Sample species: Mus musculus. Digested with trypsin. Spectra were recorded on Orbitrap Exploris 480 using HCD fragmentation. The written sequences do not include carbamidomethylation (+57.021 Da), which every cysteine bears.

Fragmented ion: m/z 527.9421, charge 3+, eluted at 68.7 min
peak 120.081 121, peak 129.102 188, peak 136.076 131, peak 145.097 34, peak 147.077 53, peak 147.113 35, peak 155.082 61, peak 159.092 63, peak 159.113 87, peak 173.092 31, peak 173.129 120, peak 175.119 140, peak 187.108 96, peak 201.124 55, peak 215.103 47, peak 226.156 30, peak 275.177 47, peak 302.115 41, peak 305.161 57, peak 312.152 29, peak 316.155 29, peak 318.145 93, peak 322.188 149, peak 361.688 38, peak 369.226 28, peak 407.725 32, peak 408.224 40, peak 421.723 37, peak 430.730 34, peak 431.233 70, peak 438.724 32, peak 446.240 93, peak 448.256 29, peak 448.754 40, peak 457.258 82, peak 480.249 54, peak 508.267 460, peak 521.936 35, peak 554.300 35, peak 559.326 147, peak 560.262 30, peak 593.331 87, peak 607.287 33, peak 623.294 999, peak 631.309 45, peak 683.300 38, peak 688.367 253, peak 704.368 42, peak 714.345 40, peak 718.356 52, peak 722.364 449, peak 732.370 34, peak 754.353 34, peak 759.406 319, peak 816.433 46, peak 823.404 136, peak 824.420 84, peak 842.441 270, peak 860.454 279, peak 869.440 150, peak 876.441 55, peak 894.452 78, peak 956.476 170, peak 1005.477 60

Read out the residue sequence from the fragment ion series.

With a charge of 3+, the precursor at m/z 527.9421 amounts to 1580.804 Da as a neutral molecule.

y series from the C-terminal end, starting value H2O + H+ (19.018):
y1 175.119: +156.101 = R
y2 322.188: +147.069 = F
y3 508.267: +186.079 = W
y4 623.294: +115.027 = D
y5 722.364: +99.070 = V
y6 823.404: +101.040 = T
y7 894.452: +71.048 = A
Difference between MH+ and the last y ion: 687.36 = an open gap

We read the b series from the N-terminus, starting from a proton (1.007):
b2 226.156: +225.149 = possibly K + P (order not shown)
b4 446.240: +220.084 = possibly G + Y (order not shown)
b5 559.326: +113.086 = L/I
b6 688.367: +129.041 = E
b7 759.406: +71.039 = A
b8 860.454: +101.048 = T

Putting the steps together: [gap 225.149][gap 220.084]LEATVDWFR. This is not a full sequence. L stands for leucine or isoleucine, which have the same mass.

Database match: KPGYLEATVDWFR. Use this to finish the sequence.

KP accounts for the 225.149 gap (calc. 225.148).
GY accounts for the 220.084 gap (calc. 220.085).
The peptide's calculated mass is 1580.799 Da.

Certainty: 99%
Peak annotations:
y1 +R	175.12
y2 +F	322.19
y3 +W	508.27
y4 +D	623.29
y4(2+)	312.15
y5 +V	722.36
y5(2+)	361.69
y6 +T	823.40
y7 +A	894.45
b2 +KP	226.16
b4 +GY	446.24
b5 +L	559.33
b6 +E	688.37
b7 +A	759.41
b8 +T	860.45
b8(2+)	430.73
y2-17	305.16
y7-18	876.44
y7-18(2+)	438.72
y8-18	1005.48
y12-18(2+)	718.36
b8-18	842.44
b8-18(2+)	421.72
precursor-18(3+)	521.94
int AT-28	145.10
int PG	155.08
int AT	173.09
int TV-28	173.13
int VD-28	187.11
int TV	201.12
int VD	215.10
int DW	302.12
int PGY	318.15
int PGYL	431.23
int PGYLEA	631.31
immonium F	120.08
immonium Y	136.08
immonium W	159.09